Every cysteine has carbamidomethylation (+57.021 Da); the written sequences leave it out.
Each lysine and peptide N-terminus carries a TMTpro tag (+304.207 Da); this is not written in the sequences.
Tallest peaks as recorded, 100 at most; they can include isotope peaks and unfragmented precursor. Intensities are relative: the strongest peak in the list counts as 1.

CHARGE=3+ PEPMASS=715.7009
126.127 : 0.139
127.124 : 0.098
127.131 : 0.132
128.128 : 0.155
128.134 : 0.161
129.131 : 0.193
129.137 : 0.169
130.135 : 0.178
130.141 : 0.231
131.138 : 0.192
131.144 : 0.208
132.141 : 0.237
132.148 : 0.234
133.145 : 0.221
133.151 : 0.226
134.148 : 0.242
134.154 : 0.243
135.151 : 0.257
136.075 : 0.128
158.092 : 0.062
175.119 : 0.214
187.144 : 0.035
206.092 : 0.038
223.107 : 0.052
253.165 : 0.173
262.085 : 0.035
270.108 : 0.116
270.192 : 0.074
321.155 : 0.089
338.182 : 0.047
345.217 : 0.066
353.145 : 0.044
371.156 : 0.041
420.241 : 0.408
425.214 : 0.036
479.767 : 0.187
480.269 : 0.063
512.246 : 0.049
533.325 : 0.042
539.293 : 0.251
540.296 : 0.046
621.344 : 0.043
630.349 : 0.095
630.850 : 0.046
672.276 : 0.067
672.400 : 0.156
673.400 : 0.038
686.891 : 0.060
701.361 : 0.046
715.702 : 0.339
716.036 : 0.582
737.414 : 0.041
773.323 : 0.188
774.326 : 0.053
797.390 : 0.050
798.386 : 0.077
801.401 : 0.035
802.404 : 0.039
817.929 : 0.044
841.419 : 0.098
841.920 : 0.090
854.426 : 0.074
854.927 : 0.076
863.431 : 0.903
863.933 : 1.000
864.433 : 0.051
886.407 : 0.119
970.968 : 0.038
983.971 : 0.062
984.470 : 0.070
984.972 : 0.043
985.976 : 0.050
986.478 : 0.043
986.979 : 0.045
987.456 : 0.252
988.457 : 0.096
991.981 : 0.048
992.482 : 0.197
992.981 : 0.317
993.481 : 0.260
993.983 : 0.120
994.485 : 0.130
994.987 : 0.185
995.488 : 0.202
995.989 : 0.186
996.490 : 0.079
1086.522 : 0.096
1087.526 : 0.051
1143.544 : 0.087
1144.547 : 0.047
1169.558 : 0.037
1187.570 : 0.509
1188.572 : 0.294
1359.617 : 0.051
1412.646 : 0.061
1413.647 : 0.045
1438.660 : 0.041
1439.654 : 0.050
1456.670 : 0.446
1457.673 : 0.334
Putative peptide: DLRPGDTVTITCSSYR, probability 0.99
Molecular formula: C84[13C]7H150N24[15N]2O31S; Calculated monoisotopic mass: 2144.0857 Da; Matched intensity: 77%; Bonds covered: 14 of 15; Source protein: CD276 antigen (CD276, Q5ZPR3); Residues: 372-387; Organism: Homo sapiens; Observed mass: 2144.081 Da
Identified fragments: 126.127 = tag reporter; 127.124 = tag reporter; 127.131 = tag reporter; 128.128 = tag reporter; 128.134 = tag reporter; 129.131 = tag reporter; 129.137 = tag reporter; 130.135 = tag reporter; 130.141 = tag reporter; 131.138 = tag reporter; 131.144 = tag reporter; 132.141 = tag reporter; 132.148 = tag reporter; 133.145 = tag reporter; 133.151 = tag reporter; 134.148 = tag reporter; 134.154 = tag reporter; 135.151 = tag reporter; 136.075 = immonium Y; 158.092 = y1-NH3; 175.119 = y1; 262.085 = internal-TC; 270.108 = internal-PGD; 270.192 = internal-LR; 321.155 = y2-NH3; 338.182 = y2; 345.217 = b3++; 371.156 = internal-PGDT; 420.241 = b1; 425.214 = y3; 479.767 = b6++; 480.269 = b6++ isotope; 512.246 = y4; 533.325 = b2; 621.344 = b9-H2O++; 630.349 = b9++; 630.850 = b9++ isotope; 672.276 = y5; 672.400 = b3-NH3; 673.400 = b3-NH3 isotope; 686.891 = b10++; 715.702 = prec+++; 716.036 = prec+++ isotope; 737.414 = b11++; 773.323 = y6; 774.326 = y6 isotope; 854.426 = y15-H2O++; 854.927 = y15-H2O++ isotope; 863.431 = y15++; 863.933 = y15++ isotope; 864.433 = y15++ 2nd isotope; 886.407 = y7; 987.456 = y8; 988.457 = y8 isotope; 1086.522 = y9; 1087.526 = y9 isotope; 1169.558 = y10-H2O; 1187.570 = y10; 1188.572 = y10 isotope; 1359.617 = y12; 1438.660 = y13-H2O; 1439.654 = y13-NH3; 1456.670 = y13; 1457.673 = y13 isotope

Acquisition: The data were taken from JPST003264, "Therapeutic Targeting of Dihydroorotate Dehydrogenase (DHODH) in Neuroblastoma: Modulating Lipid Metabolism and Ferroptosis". The sample comes from Homo sapiens. Proteins were subjected to digestion with trypsin. MS/MS on Orbitrap Fusion Lumos, fragmentation by HCD.